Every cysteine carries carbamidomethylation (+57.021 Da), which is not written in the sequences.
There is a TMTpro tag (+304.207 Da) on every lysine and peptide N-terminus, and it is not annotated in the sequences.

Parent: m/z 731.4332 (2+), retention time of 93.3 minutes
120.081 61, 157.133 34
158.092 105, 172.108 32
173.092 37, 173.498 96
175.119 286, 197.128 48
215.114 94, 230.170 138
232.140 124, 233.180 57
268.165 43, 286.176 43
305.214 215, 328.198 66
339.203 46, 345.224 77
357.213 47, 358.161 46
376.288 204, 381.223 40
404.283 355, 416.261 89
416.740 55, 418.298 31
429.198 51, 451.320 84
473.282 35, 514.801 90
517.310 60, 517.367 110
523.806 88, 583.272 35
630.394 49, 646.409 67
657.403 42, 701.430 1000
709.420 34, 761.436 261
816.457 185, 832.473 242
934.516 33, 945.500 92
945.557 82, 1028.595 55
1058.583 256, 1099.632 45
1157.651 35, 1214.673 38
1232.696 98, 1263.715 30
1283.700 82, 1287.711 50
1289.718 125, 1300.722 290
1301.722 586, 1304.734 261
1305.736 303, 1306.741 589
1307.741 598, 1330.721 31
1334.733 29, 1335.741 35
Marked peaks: 175.119 = y1 +R, 232.140 = y2 +G, 345.224 = y3 +I, 416.261 = y4 +A, 517.310 = y5 +T, 630.394 = y6 +L, 701.430 = y7 +A, 816.457 = y8 +D, 945.500 = y9 +E, 1058.583 = y10 +L, 404.283 = b1 +V, 517.367 = b2 +L, 646.409 = b3 +E, 761.436 = b4 +D, 832.473 = b5 +A, 945.557 = b6 +L, 158.092 = y1-NH3, 215.114 = y2-NH3, 328.198 = y3-NH3, 1028.595 = b7-H2O, 1099.632 = b8-H2O, 376.288 = a1, 173.092 = int(TA), 268.165 = int(ALT-H2O), 286.176 = int(ALT), 357.213 = int(ALTA), 358.161 = int(LED), 429.198 = int(LEDA), 305.214 = intact tag
Interpretation: VLEDALTAIGR (secure)
PTMs: only the fixed ones | Chemical formula: C58[13C]7H113N15[15N]2O20 | Error: -0.3 ppm | Matched intensity: 51% | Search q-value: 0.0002 | Neutral mass: 1460.852 Da | Order not shown by the fragments: none

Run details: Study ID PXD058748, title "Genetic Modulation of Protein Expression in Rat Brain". Sample organism: Rattus norvegicus. The peptides result from digestion with trypsin. The measurements used Orbitrap Fusion as the mass spectrometer and HCD for fragmentation.